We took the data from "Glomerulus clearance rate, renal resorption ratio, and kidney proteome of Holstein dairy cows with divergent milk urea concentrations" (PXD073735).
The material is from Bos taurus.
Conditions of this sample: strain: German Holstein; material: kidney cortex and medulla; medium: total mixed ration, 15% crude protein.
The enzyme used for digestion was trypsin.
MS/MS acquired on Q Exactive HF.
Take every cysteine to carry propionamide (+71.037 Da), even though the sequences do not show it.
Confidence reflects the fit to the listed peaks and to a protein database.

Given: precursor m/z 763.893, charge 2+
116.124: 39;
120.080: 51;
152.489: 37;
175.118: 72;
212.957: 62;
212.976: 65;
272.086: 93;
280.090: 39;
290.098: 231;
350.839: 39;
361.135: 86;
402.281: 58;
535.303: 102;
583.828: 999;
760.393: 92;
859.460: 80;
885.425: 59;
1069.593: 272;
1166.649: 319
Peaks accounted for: y1 +R 175.12, y3 +VK 402.28, y6 +NED 760.39, y7 +V 859.46, y9 +PL 1069.59, y9++ 535.30, y10 +P 1166.65, y10++ 583.83, b3 +SSD 290.10, b4 +A 361.14, b3-H2O 272.09
Ranking: {"SSDAPPLVNEDVKR": 0.99}
Molecular formula: C64H107N19O24
Calculated mass: 1525.7736 Da
Source protein: Dolichyl-diphosphooligosaccharide--protein glycosyltransferase subunit 1 (RPN1, A0AAA9TFB6)
Residues: 120-133